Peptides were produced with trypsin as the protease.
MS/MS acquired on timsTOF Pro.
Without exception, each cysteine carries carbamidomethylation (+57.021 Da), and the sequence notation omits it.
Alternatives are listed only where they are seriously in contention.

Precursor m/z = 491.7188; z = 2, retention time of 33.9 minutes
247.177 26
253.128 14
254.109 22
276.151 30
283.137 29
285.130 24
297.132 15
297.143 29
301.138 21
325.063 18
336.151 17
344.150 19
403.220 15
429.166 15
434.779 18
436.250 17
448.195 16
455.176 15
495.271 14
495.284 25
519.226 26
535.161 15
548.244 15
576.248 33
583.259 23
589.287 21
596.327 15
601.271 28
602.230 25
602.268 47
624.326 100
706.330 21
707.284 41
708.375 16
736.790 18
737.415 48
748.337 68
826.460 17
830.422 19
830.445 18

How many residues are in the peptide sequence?
Number of residues: 8.

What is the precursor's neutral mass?
981.423 Da, which is the difference m/z − 1.00728 multiplied by 2.

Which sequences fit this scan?
SFFHGMEK 98%

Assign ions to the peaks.
y(2) at 276.151, y(5)^2+ at 301.138, y(7)^2+ at 448.195, b(4) at 519.226, b(5) at 576.248, y(5)-H2O at 583.259, y(5) at 601.271, b(6) at 707.284, y(6) at 748.337

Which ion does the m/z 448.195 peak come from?
The ion y(7)^2+ accounts for m/z 448.195: the last 7 residues (FFHGMEK), charge 2+.

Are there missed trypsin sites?
None were missed.

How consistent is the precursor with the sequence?
The theoretical value, m/z 491.7262, yields a relative error of -15.0 ppm.

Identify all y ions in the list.
y2, y5, y6 and y7.